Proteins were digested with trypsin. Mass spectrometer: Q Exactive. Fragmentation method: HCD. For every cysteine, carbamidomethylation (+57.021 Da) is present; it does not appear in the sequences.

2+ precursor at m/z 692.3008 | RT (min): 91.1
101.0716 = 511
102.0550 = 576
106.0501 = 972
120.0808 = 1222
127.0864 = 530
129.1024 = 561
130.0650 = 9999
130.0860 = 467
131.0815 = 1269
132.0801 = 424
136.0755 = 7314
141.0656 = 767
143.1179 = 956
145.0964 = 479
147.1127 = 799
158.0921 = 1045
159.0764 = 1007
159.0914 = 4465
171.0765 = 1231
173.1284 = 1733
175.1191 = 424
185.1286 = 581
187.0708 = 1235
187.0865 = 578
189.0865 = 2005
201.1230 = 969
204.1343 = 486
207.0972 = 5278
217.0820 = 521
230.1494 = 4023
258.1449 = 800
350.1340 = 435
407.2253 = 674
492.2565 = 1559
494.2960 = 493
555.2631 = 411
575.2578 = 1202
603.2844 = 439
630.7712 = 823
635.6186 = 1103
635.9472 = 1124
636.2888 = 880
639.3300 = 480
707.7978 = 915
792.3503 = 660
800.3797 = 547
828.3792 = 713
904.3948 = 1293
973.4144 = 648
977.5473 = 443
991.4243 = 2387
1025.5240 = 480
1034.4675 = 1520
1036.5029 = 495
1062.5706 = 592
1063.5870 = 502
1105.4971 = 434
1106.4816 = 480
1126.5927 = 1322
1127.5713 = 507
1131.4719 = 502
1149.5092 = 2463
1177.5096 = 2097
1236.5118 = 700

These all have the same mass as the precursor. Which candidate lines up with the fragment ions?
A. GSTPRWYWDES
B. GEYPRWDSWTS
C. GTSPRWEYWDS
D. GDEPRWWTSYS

B, which is GEYPRWDSWTS. Count the b and y ions that match: 4 for A, 9 for B, 2 for C and 2 for D.

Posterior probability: 0.99
Assigned peaks:
- Imm-E, 102.0550
- y1, 106.0501
- Imm-Y, 136.0755
- a2, 159.0764
- Imm-W, 159.0914
- b2, 187.0708
- y2-H2O, 189.0865
- y2, 207.0972
- b3, 350.1340
- int PRWD, 555.2631
- b5, 603.2844
- b10-H2O++, 630.7712
- int PRWDSW, 828.3792
- b7, 904.3948
- b8-H2O, 973.4144
- b8, 991.4243
- y8, 1034.4675
- a9, 1149.5092
- b9, 1177.5096